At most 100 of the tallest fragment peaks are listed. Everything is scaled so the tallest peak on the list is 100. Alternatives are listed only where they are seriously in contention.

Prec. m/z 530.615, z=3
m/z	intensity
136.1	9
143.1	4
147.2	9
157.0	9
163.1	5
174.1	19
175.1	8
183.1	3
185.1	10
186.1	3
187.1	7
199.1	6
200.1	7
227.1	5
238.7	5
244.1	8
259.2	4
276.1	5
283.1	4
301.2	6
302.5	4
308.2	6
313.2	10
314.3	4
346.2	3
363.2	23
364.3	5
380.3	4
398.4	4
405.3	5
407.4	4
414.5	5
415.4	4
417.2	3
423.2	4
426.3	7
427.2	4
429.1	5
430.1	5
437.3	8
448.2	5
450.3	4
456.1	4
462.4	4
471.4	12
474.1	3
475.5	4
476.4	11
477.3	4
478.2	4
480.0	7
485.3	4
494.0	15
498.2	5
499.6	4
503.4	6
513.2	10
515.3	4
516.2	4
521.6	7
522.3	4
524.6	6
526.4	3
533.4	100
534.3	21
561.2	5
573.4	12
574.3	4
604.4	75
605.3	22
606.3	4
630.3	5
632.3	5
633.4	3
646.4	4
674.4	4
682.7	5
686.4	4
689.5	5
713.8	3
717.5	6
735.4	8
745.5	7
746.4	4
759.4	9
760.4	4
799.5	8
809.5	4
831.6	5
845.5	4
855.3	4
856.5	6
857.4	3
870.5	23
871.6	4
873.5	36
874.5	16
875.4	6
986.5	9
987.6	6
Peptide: IAQLM[Oxidation]GENIAGLSTR (confident, 99%)
PTMs: oxidation on M5 | Explained intensity: 50% | Bonds covered: 12 of 14 | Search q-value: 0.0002 | Residues the ladder does not order: I1-A2, T14-R15
Peaks accounted for:
  185.1 b2
  276.1 y2
  313.2 b3
  363.2 y3
  364.3 y3 M+1
  426.3 b4
  476.4 y4
  477.3 y4 M+1
  494.0 b9^2
  533.4 y5
  534.3 y5 M+1
  573.4 b5
  574.3 b5 M+1
  604.4 y6
  605.3 y6 M+1
  630.3 b6
  717.5 y7
  759.4 b7
  760.4 b7 M+1
  831.6 y8
  873.5 b8
  874.5 b8 M+1
  986.5 b9
  987.6 b9 M+1

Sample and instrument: Sample conditions: organism: Ruminiclostridium cellulolyticum + Desulfovibrio vulgaris + Methanospirillum hungatei + Methanosaeta concilii; strain: H10 + Hildenborough + JF-1 + GP6; material: cells (quad-culture cell pellet); medium: modified VM medium with 10 g/L cellulose. Digestion protease: trypsin. Data were collected with HCD fragmentation on LTQ Orbitrap Elite. Fragment masses are of low resolution, good to about 0.5 m/z.